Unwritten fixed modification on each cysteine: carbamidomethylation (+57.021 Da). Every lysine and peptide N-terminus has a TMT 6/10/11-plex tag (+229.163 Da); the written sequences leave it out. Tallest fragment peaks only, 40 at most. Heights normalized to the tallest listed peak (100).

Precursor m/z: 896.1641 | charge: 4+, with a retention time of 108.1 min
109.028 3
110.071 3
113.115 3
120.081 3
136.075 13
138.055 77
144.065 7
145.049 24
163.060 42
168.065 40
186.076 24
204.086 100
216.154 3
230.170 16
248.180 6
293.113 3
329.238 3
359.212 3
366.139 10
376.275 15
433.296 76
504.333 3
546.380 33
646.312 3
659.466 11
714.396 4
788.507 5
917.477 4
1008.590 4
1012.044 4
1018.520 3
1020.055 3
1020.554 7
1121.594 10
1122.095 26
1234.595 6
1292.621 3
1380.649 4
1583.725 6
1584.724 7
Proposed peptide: EAGN[Glycan:HexNAc2Hex7]ITTDGYEILGK picked at isotope +2
Confidence: good, 90%
Alternatives: none close
Modifications: an N-glycan of composition HexNAc2Hex7 on N4; Elemental formula: C142[13C]8H245N21[15N]2O75; Calculated mass: 3578.6273 Da; Cleavages seen: 8 of 14; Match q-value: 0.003; Observed mass: 3580.627 Da (M+2 peak); Order not shown by the fragments: A2-I5, T6-D8, G9-Y10
Marked peaks: 376.275 y1 | 433.296 y2 | 546.380 y3 | 659.466 y4 | 788.507 y5 | 1008.590 y7 | 359.212 b1 | 714.396 b5 | 1380.649 b11 | 138.055 HexNAc fragment | 144.065 HexNAc fragment | 168.065 HexNAc-2H2O | 186.076 HexNAc-H2O | 204.086 HexNAc | 366.139 HexHexNAc | 1020.055 Y0++ | 1121.594 Y1++ | 293.113 int YE | 136.075 Y immonium | 230.170 tag ion | 1020.554 Y0++ iso1 | 1122.095 Y1++ iso1

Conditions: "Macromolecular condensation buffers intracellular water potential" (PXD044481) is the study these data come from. Sample organism: Mus musculus. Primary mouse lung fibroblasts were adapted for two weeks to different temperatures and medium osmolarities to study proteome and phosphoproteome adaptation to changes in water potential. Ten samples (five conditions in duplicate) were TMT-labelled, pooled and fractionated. Experimental condition: material: primary lung fibroblasts; tmt channels: control, hypoosmotic, hyperosmotic, low temperature, high temperature (duplicates) mixed in one run. Proteins were subjected to digestion with trypsin. Measured on Q Exactive (HCD).